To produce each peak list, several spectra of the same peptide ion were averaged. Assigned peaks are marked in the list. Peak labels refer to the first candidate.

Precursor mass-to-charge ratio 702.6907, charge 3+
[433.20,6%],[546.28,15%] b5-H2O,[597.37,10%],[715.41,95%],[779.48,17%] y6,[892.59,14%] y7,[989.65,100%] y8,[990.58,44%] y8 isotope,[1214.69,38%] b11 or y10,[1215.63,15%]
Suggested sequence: M[Oxidation]SELSQLSPQPLWDIFAK
Probability correct: 60%
Runners-up: none in contention

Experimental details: The sample analysed here came from Escherichia coli. Fragmentation | HCD. Fragment masses are of low resolution, good to about 0.5 m/z.